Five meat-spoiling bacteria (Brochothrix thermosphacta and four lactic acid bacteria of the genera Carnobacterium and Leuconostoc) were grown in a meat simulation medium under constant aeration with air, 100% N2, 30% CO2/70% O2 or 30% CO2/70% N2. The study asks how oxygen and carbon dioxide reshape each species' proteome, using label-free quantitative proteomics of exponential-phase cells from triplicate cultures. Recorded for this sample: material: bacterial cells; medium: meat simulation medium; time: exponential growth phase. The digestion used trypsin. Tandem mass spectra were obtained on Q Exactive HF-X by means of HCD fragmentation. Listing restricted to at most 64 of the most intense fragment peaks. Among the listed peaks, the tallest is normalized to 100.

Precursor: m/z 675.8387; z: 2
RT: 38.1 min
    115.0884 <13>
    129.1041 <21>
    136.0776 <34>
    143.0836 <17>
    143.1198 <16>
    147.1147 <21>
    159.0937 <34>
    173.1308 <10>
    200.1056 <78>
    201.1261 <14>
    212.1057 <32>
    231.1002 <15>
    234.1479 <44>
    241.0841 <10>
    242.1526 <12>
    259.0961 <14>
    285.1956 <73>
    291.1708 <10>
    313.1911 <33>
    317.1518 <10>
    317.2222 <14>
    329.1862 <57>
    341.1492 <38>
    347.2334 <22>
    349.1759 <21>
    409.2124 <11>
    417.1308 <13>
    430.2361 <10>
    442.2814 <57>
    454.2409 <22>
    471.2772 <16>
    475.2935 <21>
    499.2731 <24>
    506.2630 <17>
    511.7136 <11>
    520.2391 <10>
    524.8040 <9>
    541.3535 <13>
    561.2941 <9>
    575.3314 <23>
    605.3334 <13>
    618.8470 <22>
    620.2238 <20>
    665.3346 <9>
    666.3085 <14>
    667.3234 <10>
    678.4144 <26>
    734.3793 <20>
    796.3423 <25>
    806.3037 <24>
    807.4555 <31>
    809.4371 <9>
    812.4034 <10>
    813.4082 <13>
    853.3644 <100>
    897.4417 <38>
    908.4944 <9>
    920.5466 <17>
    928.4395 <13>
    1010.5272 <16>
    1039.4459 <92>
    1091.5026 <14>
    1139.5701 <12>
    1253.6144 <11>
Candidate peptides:
#1 PNELYEVSGASGK	0.99
Modifications: none
Error: +12.2 ppm
Explained intensity: 20%
Bond coverage: 9 of 12
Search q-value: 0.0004
Observed mass: 1349.663 Da
Residues the ladder does not order: S8-A10, S11-G12
Annotation: 147.1147 [y1], 291.1708 [y3], 506.2630 [y6], 605.3334 [y7], 734.3793 [y8], 897.4417 [y9], 1010.5272 [y10], 1139.5701 [y11], 1253.6144 [y12], 212.1057 [b2], 341.1492 [b3], 129.1041 [y1-18], 667.3234 [prec-17^2+], 136.0776 [Y immonium]